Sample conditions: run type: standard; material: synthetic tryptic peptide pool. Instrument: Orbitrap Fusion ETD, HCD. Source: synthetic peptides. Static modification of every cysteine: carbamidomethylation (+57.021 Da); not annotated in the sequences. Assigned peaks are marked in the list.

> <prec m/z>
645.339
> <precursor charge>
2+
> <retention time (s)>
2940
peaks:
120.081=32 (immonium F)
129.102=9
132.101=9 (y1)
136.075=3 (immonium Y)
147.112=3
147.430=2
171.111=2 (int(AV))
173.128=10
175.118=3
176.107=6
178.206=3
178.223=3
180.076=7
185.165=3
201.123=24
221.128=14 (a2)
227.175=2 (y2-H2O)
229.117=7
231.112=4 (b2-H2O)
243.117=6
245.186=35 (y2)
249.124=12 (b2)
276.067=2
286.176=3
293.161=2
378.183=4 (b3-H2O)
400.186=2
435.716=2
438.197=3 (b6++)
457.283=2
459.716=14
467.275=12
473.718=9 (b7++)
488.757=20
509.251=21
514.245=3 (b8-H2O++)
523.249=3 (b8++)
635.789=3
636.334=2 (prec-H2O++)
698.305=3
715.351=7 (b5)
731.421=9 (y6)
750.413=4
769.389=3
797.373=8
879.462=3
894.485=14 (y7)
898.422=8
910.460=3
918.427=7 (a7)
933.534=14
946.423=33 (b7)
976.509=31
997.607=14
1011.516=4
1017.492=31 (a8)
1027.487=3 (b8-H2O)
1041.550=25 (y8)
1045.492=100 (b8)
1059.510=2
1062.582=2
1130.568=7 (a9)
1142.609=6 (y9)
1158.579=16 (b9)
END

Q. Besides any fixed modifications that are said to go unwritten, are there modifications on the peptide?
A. None to report.

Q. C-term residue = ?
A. Leucine or isoleucine, i.e. L/I.

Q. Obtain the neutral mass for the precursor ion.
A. It comes to 1288.663 Da, via (m/z − 1.00728) × 2.

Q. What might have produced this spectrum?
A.
1. FTFYRCAVLL: near certain

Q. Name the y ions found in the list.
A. y1, y2, y6, y7, y8 and y9.